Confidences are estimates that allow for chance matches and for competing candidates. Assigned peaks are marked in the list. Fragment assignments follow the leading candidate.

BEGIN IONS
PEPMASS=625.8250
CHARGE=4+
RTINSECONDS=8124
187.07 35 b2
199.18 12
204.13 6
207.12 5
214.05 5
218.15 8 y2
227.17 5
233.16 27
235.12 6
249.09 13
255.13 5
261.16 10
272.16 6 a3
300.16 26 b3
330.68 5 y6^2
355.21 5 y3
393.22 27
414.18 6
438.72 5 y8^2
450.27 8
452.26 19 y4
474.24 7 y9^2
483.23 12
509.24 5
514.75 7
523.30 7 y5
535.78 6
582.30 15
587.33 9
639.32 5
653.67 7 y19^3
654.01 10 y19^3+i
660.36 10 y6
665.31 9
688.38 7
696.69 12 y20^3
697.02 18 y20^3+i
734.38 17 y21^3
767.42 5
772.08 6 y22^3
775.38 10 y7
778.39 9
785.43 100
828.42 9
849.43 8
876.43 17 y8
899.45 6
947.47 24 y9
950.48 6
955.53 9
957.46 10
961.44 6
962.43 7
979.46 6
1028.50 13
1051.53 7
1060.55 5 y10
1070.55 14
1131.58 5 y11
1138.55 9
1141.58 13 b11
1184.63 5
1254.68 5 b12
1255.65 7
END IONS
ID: DALIEGLRDGTIDAIATDHAPHAK
Match probability: 99%
PTMs: none | Error: -0.3 ppm | Intensity explained: 39% | Source protein: Dihydroorotase (pyrC, Q8KDK5) | Location: 304-327 | Taxon: Chlorobaculum tepidum | Observed mass: 2499.271 Da | Order not fixed by the main ion series: D1-A2, G6-T11, A23-K24
Apparently also in the isolation window: LFTM[Oxidation]LGENGIPTHFVGK/3 at m/z 626.32, with y2 204.13, b2 261.16, y4 450.27, b4 509.24, y5 587.33, y6 688.38, y7 785.43, y9 955.53, b9 979.46

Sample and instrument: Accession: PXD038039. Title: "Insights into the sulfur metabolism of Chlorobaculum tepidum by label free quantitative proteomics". Species sampled: Chlorobaculum tepidum TLS. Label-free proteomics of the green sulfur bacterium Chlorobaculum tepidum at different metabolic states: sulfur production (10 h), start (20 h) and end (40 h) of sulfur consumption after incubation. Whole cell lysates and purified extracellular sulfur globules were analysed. Experimental condition: material: whole cell lysate; time: 20 hours post incubation. Enzymatic digestion was performed using trypsin. Fragmentation was carried out by HCD.